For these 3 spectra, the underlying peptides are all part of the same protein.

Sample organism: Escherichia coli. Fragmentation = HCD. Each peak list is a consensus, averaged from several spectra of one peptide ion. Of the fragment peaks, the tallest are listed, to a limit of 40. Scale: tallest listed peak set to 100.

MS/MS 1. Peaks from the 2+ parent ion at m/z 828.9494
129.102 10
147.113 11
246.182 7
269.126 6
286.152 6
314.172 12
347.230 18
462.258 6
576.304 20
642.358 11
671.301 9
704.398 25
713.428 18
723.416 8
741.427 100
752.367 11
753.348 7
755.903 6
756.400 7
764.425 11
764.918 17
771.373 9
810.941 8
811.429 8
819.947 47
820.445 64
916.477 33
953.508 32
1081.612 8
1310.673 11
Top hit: ERIATAVPDKNDTVK, firm
Peak labels:
| m/z | ion |
|---|---|
| 129.102 | y(1)-H2O |
| 147.113 | y(1) |
| 246.182 | y(2) |
| 269.126 | b(2)-NH3 |
| 286.152 | b(2) |
| 347.230 | y(3) |
| 462.258 | y(4) |
| 576.304 | y(5) |
| 642.358 | b(6) |
| 671.301 | internal-PDKNDT |
| 704.398 | y(6) |
| 713.428 | a(7) |
| 723.416 | b(7)-H2O |
| 741.427 | b(7) |
| 755.903 | b(14)++ |
| 756.400 | b(14)++ 13C |
| 764.425 | y(14)++ |
| 764.918 | y(14)++ 13C |
| 819.947 | p-H2O++ |
| 820.445 | p-NH3++ |
| 916.477 | y(8) |
| 953.508 | b(9) |
| 1081.612 | b(10) |
| 1310.673 | b(12) |

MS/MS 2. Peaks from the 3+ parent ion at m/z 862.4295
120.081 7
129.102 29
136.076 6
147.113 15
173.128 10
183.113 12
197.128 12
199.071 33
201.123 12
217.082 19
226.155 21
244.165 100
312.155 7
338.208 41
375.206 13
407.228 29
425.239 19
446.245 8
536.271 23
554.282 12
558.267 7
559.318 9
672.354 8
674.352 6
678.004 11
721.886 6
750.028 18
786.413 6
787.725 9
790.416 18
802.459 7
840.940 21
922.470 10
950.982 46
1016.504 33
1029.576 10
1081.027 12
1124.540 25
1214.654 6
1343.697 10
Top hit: E[-18.0106]ILSEMGYTHVENAGGLKDIAMPK, firm
Peak labels:
| m/z | ion |
|---|---|
| 129.102 | y(1)-H2O |
| 136.076 | Imm-Y |
| 147.113 | y(1) |
| 173.128 | internal-LS-CO |
| 183.113 | internal-LS-H2O |
| 197.128 | a(2) |
| 199.071 | internal-SE-H2O |
| 201.123 | internal-LS |
| 217.082 | internal-SE |
| 226.155 | y(2)-H2O |
| 244.165 | y(2) |
| 338.208 | b(3) |
| 375.206 | y(3) |
| 407.228 | b(4)-H2O |
| 425.239 | b(4) |
| 446.245 | y(4) |
| 536.271 | b(5)-H2O |
| 554.282 | b(5) |
| 672.354 | y(13)++ |
| 674.352 | y(6) |
| 721.886 | y(14)++ |
| 750.028 | y(21)+++ |
| 787.725 | y(22)+++ |
| 790.416 | y(15)++ |
| 840.940 | y(16)++ |
| 922.470 | y(17)++ |
| 950.982 | y(18)++ |
| 1016.504 | y(19)++ |
| 1029.576 | y(10) |
| 1081.027 | y(20)++ |
| 1124.540 | y(21)++ |
| 1214.654 | y(12) |
| 1343.697 | y(13) |

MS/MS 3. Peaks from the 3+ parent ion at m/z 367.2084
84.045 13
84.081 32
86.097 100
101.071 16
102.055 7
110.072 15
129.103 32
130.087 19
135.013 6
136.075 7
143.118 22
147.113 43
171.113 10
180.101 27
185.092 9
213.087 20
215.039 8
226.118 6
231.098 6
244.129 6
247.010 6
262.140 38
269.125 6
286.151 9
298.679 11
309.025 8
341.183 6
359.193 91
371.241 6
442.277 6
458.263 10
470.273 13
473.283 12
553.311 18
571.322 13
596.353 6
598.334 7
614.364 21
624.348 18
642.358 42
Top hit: ERIATAVPDK, firm
Peak labels:
| m/z | ion |
|---|---|
| 84.045 | Imm-E-H2O |
| 84.081 | Imm-K-NH3 |
| 86.097 | Imm-L/I |
| 102.055 | a(1) |
| 129.103 | y(1)-H2O |
| 130.087 | y(1)-NH3 |
| 143.118 | internal-AV-CO |
| 147.113 | y(1) |
| 171.113 | internal-AV |
| 180.101 | y(3)++ |
| 185.092 | internal-PD-CO |
| 213.087 | internal-PD |
| 244.129 | y(2)-H2O |
| 262.140 | y(2) |
| 269.125 | b(2)-NH3 |
| 286.151 | b(2) |
| 341.183 | y(3)-H2O |
| 359.193 | y(3) |
| 371.241 | a(3) |
| 442.277 | a(4) |
| 458.263 | y(4) |
| 470.273 | b(4) |
| 553.311 | b(5)-H2O |
| 571.322 | b(5) |
| 614.364 | a(6) |
| 624.348 | b(6)-H2O |
| 642.358 | b(6) |

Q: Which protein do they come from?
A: Thiosulfate sulfurtransferase PspE (pspE, P23857).

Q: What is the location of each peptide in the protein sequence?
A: ERIATAVPDK (50-59), ERIATAVPDKNDTVK (50-64), EILSEMGYTHVENAGGLKDIAMPK (78-101).

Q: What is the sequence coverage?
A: Residues covered: 39; residues in the protein: 104; coverage: 38%.